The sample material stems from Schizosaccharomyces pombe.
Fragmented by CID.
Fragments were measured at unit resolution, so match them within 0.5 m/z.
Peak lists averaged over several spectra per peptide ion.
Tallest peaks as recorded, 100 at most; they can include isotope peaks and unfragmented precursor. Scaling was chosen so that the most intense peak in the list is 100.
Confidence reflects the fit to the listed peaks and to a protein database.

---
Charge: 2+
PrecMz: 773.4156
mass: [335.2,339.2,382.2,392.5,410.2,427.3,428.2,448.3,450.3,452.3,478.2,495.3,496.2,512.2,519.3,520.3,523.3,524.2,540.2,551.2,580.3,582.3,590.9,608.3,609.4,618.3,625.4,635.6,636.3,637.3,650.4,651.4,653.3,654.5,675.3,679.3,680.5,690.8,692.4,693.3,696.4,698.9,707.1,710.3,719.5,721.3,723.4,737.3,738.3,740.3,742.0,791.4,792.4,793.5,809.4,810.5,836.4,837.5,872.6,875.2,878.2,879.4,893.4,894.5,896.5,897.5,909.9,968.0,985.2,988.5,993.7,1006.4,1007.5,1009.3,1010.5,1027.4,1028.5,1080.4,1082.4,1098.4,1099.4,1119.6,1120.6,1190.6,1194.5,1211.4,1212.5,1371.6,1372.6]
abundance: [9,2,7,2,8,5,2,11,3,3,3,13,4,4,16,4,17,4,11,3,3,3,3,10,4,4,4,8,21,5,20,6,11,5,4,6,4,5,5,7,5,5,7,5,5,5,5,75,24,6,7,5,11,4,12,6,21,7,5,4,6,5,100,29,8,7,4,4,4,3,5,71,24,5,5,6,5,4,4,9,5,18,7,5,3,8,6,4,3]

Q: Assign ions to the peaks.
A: 335.2 = y2, 448.3 = y3, 519.3 = y4, 650.4 = y5, 737.3 = y6, 836.4 = y7, 893.4 = y8, 1006.4 = y9, 1119.6 = y10, 1190.6 = y11, 427.3 = b5, 540.2 = b6, 653.3 = b7, 710.3 = b8, 809.4 = b9, 896.5 = b10, 1027.4 = b11, 1098.4 = b12, 1371.6 = b14, 988.5 = y9-H2O, 339.2 = b4-NH3, 410.2 = b5-NH3, 523.3 = b6-NH3, 636.3 = b7-NH3, 692.4 = b8-H2O, 693.3 = b8-NH3, 791.4 = b9-H2O, 792.4 = b9-NH3, 512.2 = a6, 428.2 = b5 M+1, 520.3 = y4 M+1, 524.2 = b6-NH3 M+1, 637.3 = b7-NH3 M+1, 651.4 = y5 M+1, 738.3 = y6 M+1, 793.5 = b9-NH3 M+1, 810.5 = b9 M+1, 837.5 = y7 M+1, 894.5 = y8 M+1, 1007.5 = y9 M+1, 1099.4 = b12 M+1, 1120.6 = y10 M+1, 1372.6 = b14 M+1

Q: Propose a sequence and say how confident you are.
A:
#1 LGANAILGVSMAIC(cam)R - 0.99